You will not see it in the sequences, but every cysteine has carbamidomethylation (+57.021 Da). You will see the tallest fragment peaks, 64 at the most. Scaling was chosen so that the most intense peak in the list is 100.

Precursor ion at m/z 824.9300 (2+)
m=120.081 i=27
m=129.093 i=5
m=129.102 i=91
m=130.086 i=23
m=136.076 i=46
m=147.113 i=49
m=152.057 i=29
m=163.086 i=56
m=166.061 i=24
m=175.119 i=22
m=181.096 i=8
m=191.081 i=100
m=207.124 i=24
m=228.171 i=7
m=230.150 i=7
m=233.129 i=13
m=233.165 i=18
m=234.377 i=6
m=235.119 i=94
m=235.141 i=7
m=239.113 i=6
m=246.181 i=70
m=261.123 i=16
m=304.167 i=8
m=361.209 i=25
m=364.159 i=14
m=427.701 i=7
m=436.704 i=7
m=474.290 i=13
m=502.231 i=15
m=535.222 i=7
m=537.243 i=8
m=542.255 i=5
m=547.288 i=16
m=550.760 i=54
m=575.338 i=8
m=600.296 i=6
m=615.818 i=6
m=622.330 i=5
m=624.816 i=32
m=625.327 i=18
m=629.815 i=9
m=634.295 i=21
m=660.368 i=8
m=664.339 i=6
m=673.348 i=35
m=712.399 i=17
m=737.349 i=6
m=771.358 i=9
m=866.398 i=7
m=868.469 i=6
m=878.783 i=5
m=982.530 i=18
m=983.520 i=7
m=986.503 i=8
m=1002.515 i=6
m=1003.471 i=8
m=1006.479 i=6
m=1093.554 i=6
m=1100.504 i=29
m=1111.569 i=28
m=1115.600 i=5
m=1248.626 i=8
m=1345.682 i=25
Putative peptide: (carb)-FIPHENGVHTIDVK
Estimated probability: 99%
PTMs: carbamylation on the N-terminus
Molecular formula: C74H113N21O22
Precursor mass error: +5.2 ppm
Cleavages seen: 11 of 13
Source protein: Filamin-B (FLNB, O75369)
Organism: Homo sapiens
Peak assignments: 191.081: b1 | 235.119: internal PH | 129.102: y1-H2O | 246.181: y2 | 163.086: a1 | 147.113: y1 | 673.348: y12^2 | 624.816: y11^2 | 1111.569: y10 | 120.081: imm F | 1345.682: y12 | 361.209: y3 | 207.124: internal PH-CO | 130.086: y1-NH3 | 634.295: internal PHENGV | 982.530: y9 | 712.399: y6 | 547.288: y10-H2O^2 | 364.159: internal PHE | 474.290: y4 | 1248.626: y11 | 575.338: y5 | 304.167: b2 | 228.171: y2-H2O | 535.222: internal PHENG | 664.339: y12-H2O^2 | 615.818: y11-H2O^2 | 1093.554: y10-H2O | 239.113: internal HT

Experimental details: Species sampled: Homo sapiens. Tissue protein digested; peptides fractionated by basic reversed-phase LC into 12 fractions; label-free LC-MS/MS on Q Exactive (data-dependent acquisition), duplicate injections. The sample: material: lung tissue; clinical group: lung squamous cell carcinoma tumor; method: label-free LC-MS/MS, Q Exactive, basic reversed-phase fractionation; fraction: bRPLC fraction 04. For digestion, trypsin was used. Fragmentation used: HCD.